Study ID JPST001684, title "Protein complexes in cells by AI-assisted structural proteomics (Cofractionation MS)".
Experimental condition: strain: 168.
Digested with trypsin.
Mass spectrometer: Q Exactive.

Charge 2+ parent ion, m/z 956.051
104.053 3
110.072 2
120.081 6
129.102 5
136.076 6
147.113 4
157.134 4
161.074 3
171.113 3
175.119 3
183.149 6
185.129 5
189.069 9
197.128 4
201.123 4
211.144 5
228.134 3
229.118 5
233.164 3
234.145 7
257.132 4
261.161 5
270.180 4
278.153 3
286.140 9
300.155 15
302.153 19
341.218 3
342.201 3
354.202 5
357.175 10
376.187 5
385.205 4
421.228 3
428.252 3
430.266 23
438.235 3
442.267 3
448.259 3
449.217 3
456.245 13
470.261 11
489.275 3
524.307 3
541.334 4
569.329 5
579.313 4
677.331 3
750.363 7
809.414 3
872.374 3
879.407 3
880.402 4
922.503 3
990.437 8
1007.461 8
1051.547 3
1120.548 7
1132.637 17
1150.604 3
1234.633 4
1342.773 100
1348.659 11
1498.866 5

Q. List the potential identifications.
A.
* ALDLGVPLPIITESVFAR: 99%

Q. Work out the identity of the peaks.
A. imm(F) 120.081, a2 157.134, y1 175.119, b2 185.129, int. LGV 270.180, int. DLG 286.140, b3 300.155, int. LDL 342.201, int. DLGV 385.205, a5 442.267, b5 470.261, a6 541.334, b6 569.329, y7 809.414, y8 922.503, y10 1132.637, y12 1342.773, y14 1498.866

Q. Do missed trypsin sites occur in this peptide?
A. The peptide contains none.

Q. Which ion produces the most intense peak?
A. m/z 1342.773 is due to y12, that is, the last 12 residues (PLPIITESVFAR), charge 1+.